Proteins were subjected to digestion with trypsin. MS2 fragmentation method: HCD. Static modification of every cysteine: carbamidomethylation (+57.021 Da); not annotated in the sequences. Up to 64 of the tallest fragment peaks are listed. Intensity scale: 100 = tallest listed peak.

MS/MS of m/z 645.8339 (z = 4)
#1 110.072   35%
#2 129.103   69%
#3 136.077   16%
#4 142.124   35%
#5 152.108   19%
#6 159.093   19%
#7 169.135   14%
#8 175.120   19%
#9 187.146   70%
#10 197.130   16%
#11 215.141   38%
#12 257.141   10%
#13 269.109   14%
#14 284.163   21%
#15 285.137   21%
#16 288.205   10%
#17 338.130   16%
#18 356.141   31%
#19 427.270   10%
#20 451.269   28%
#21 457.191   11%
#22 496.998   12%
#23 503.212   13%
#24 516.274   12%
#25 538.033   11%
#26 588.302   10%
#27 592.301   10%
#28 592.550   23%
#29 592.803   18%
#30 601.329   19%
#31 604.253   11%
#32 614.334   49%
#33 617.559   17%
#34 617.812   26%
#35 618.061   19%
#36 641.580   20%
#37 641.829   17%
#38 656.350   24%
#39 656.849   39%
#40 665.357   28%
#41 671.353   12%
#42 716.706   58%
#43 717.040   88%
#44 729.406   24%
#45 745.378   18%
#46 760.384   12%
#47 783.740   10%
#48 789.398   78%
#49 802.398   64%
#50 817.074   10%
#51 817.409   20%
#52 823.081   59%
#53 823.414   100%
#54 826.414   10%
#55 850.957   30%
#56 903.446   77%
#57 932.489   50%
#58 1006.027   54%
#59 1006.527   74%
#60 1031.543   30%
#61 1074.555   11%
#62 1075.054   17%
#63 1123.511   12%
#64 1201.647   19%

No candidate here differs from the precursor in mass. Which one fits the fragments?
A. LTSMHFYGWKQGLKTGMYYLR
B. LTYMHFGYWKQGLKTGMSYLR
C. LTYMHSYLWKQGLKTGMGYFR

Choice A, LTSMHFYGWKQGLKTGMYYLR. Matches among the b and y ions: 23 for A, 6 for B and 4 for C.

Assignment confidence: 99%
Peak identities:
| m/z | ion |
|---|---|
| 823.414 | y_20+++ 13C |
| 717.040 | y_17+++ 13C |
| 789.398 | y_19+++ |
| 903.446 | y_7 |
| 1006.527 | y_16++ 13C |
| 187.146 | a_2 |
| 802.398 | y_6 |
| 823.081 | y_20+++ |
| 716.706 | y_17+++ |
| 1006.027 | y_16++ |
| 932.489 | y_15++ |
| 614.334 | y_4 |
| 656.849 | y_11-NH3++ |
| 215.141 | b_2 |
| 110.072 | immonium H |
| 356.141 | int SMH |
| 1031.543 | y_8 |
| 850.957 | y_14++ |
| 451.269 | y_3 |
| 665.357 | y_11++ |
| 617.812 | y_20++++ 13C |
| 656.350 | y_11-H2O++ |
| 729.406 | y_12++ |
| 592.550 | y_19++++ 13C |
| 285.137 | int HF |
| 284.163 | b_3-H2O |
| 641.580 | precursor-NH3++++ |
| 175.120 | y_1 |
| 618.061 | y_20++++ 13C2 |
| 601.329 | y_10++ |
| 1201.647 | y_10 |
| 159.093 | immonium W |
| 592.803 | y_19++++ 13C2 |
| 745.378 | y_5 |
| 617.559 | y_20++++ |
| 1075.054 | y_17++ 13C |
| 641.829 | precursor-NH3++++ 13C |
| 197.130 | b_2-H2O |
| 136.077 | immonium Y |
| 338.130 | int SMH-H2O |
| 269.109 | int MH |
| 503.212 | int SMHF |
| 760.384 | y_18+++ |
| 1123.511 | b_9 |
| 516.274 | y_8++ |
| 457.191 | int TSMH |
| 1074.555 | y_17++ |
| 592.301 | y_19++++ |
| 427.270 | int KQGL |
| 257.141 | int HF-CO |
| 288.205 | y_2 |